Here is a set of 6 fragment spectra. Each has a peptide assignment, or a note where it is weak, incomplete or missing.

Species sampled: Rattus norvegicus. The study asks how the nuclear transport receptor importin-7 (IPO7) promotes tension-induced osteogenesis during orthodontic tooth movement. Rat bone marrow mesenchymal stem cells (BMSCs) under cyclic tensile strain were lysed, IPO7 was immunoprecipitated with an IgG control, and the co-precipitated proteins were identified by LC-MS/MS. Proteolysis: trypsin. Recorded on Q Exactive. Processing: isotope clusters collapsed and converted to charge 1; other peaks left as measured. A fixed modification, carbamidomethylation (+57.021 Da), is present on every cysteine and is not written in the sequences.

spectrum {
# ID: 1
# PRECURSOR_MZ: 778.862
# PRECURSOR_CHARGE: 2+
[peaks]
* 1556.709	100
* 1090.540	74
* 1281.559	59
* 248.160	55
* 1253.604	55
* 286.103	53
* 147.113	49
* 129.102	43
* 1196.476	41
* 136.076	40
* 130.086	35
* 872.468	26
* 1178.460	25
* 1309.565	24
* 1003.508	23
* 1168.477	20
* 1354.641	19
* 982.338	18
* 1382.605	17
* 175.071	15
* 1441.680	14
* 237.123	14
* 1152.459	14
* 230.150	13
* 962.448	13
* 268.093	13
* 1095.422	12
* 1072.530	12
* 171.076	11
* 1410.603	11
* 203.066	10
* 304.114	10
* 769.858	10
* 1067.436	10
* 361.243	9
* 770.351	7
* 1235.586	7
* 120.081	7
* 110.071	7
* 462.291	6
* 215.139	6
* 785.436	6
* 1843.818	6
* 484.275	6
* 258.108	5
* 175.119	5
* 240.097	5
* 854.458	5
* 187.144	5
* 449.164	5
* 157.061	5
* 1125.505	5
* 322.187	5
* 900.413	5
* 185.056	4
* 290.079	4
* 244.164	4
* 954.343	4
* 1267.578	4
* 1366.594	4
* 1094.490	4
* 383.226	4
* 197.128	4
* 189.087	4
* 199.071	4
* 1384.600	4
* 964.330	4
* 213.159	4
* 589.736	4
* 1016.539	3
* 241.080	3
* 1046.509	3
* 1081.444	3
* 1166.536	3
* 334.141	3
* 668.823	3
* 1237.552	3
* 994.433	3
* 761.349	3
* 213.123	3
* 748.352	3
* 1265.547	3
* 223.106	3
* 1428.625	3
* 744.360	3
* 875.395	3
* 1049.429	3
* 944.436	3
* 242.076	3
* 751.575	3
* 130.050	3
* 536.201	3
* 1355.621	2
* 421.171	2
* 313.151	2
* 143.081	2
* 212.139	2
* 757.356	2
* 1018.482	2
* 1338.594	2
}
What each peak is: -
Call: none found
Measured neutral mass: 1555.709 Da

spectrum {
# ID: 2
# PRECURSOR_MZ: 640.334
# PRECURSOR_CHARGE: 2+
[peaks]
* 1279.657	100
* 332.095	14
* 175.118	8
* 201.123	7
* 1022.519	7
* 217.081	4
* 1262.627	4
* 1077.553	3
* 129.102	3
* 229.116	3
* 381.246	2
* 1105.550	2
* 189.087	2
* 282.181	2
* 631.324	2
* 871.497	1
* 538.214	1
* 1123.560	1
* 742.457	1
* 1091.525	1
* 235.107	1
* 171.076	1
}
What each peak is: precursor (1279.657) | y1 (175.118) | y9 (1022.519) | a10 (1077.553) | b10 (1105.550) | precursor-H2O++ (631.324) | y8 (871.497) | b4 (538.214) | y7 (742.457)
Call: KEEELQAALAR with a sodium ion in place of a proton (+21.982 Da) (unlocalised)
Probability: 40%
Measured neutral mass: 1278.653 Da

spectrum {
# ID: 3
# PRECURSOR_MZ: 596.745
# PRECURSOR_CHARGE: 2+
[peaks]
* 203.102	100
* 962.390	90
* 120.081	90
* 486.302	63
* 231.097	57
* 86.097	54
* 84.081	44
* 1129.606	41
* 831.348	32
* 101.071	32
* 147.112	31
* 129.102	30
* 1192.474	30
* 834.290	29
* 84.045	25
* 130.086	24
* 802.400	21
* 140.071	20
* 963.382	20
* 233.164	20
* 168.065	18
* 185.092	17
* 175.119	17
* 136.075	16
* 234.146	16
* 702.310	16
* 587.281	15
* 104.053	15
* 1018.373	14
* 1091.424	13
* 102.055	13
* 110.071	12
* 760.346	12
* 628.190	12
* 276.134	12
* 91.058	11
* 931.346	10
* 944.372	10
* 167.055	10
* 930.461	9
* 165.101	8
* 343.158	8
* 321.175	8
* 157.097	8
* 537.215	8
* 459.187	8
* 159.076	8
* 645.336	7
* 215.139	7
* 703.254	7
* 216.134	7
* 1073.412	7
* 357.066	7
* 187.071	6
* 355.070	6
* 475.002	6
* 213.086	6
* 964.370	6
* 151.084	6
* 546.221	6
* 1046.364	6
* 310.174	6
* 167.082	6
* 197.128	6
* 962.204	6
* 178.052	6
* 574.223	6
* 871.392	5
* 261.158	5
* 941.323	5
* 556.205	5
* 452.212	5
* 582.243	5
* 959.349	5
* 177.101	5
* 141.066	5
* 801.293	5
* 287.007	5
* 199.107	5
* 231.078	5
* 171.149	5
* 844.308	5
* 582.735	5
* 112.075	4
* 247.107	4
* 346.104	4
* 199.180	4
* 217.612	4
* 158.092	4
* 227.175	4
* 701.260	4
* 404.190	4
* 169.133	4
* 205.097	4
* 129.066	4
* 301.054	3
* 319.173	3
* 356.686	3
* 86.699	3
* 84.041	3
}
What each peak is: a2 (203.102) | y8 (962.390) | b2 (231.097) | imm(L/I) (86.097) | imm(K-NH3) (84.081) | y7 (831.348) | y1 (147.112) | y1-H2O (129.102) | precursor (1192.474) | imm(E-H2O) (84.045) | y1-NH3 (130.086) | y2 (234.146) | y6 (702.310) | imm(M) (104.053) | y9 (1091.424) | imm(E) (102.055) | b5 (628.190) | a8 (931.346) | y8-H2O (944.372) | y3 (321.175) | y9-H2O++ (537.215) | y2-H2O (216.134) | y9-H2O (1073.412) | b2-H2O (213.086) | y9++ (546.221) | b9 (1046.364) | b8-H2O (941.323) | y4 (452.212) | b8 (959.349)
Call: TEMEDLMSSK plus a sodium ion in place of a proton (+21.982 Da), site not determined
Probability: 90%
From protein: Myosin-9 (Myh9, Q62812); Measured neutral mass: 1191.475 Da

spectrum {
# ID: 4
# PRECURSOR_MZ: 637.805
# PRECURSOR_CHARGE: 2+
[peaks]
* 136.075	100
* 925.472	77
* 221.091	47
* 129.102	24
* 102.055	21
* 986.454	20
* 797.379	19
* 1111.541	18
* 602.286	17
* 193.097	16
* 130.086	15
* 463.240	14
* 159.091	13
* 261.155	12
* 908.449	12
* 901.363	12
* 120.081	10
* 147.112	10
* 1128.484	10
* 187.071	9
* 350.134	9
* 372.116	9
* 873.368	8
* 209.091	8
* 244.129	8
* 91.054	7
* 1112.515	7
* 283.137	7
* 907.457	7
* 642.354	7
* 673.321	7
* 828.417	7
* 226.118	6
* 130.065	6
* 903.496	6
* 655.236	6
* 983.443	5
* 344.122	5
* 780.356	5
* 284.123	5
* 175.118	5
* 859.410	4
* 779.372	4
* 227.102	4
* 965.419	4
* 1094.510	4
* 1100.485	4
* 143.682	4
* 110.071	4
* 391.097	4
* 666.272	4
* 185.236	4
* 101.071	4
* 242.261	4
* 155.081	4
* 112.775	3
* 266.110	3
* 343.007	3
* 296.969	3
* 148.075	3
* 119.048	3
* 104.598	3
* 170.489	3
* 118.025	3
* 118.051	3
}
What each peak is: imm(Y) (136.075) | y8 (925.472) | b2 (221.091) | y1-H2O (129.102) | imm(E) (102.055) | y10 (1111.541) | a2 (193.097) | y1-NH3 (130.086) | y8++ (463.240) | y2 (261.155) | y8-NH3 (908.449) | b8 (901.363) | imm(F) (120.081) | y1 (147.112) | b10 (1128.484) | int(GE) (187.071) | b3 (350.134) | a8 (873.368) | int(EP-H2O) (209.091) | y2-NH3 (244.129) | y8-H2O (907.457) | y7 (828.417) | b6 (655.236) | int(GEP) (284.123) | int(EP) (227.102) | y10-NH3 (1094.510) | int(PG) (155.081)
Call: YGEPGEVFINK plus a sodium ion in place of a proton (+21.982 Da), site not determined
Probability: 90%
From protein: Splicing factor proline and glutamine rich (Sfpq, A0ABZ3NND6); Measured neutral mass: 1273.595 Da

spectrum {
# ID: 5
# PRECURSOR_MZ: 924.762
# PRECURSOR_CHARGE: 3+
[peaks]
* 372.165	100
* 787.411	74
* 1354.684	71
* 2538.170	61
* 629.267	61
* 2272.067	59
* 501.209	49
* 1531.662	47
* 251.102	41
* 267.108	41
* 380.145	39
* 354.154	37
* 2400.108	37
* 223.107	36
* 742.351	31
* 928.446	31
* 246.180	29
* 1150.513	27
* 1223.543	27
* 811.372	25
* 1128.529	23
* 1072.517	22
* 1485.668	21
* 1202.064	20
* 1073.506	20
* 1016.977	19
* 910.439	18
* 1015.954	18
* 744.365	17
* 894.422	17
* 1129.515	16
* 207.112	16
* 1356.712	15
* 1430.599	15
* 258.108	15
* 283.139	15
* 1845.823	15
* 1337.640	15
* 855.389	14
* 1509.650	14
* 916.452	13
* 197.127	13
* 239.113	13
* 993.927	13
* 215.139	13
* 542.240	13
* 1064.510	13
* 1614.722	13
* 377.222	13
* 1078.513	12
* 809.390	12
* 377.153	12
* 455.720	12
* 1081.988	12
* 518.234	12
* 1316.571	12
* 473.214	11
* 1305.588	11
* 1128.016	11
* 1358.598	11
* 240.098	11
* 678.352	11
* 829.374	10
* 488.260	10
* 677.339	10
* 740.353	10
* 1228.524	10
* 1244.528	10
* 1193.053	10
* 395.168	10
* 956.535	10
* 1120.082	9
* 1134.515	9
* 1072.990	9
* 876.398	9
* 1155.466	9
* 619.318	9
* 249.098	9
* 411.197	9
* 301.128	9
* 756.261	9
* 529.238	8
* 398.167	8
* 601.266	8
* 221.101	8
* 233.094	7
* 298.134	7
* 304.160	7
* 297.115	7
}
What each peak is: -
Call: unknown
Measured neutral mass: 2771.264 Da

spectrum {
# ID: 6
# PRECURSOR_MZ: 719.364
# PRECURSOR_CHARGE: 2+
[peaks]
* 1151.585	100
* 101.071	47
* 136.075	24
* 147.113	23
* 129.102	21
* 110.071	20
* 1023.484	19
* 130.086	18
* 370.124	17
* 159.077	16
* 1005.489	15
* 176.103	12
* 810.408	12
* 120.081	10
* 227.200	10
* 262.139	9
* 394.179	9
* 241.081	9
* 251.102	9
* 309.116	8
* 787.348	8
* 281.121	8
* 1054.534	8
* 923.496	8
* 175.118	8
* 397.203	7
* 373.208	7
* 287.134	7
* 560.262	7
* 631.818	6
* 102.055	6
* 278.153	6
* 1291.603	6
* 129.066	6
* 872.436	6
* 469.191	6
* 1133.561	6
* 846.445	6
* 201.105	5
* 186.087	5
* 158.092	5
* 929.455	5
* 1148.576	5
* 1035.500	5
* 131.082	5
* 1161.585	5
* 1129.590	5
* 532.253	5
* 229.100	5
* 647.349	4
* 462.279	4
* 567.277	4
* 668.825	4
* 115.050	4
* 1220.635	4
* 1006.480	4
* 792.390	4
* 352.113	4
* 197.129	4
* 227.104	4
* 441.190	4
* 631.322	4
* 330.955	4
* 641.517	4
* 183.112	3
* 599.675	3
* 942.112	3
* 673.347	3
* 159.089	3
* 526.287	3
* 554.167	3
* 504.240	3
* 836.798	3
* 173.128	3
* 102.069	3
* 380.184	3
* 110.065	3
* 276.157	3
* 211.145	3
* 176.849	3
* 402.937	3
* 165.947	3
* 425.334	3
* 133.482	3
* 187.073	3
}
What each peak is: -
Call: none found
Measured neutral mass: 1436.713 Da